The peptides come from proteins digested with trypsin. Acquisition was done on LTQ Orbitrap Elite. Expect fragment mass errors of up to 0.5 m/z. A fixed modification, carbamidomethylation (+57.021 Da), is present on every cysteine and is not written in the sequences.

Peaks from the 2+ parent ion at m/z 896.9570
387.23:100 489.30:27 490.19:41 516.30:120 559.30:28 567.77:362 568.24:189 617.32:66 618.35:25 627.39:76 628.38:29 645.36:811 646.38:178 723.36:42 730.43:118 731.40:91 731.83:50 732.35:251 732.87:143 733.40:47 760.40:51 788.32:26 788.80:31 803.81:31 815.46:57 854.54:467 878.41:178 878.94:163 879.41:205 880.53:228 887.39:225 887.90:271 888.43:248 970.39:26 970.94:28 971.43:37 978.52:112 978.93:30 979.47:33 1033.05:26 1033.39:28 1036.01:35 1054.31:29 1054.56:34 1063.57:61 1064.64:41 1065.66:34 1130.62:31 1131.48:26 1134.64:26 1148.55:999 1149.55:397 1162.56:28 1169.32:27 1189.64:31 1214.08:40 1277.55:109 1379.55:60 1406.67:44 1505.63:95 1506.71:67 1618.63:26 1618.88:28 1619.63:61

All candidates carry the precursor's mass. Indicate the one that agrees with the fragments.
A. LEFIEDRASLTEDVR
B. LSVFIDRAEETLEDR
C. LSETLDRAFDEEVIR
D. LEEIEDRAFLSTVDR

Option C. Matched ions (b and y): 4 for A, 4 for B, 16 for C and 3 for D.

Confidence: confident, 99%
Assignments: {"b10": 1148.55, "y5": 645.36, "b10 isotope": 1149.55, "y9++": 567.77, "parent-H2O++": 887.90, "y12++": 732.35, "y5 isotope": 646.38, "y4": 516.30, "y8": 978.52, "b11": 1277.55, "y3": 387.23, "b13": 1505.63, "y5-H2O": 627.39, "b13 isotope": 1506.71, "b7": 815.46, "y6": 760.40, "b12": 1406.67, "b10-H2O": 1130.62, "b9": 1033.39, "b14": 1618.88, "y9": 1134.64}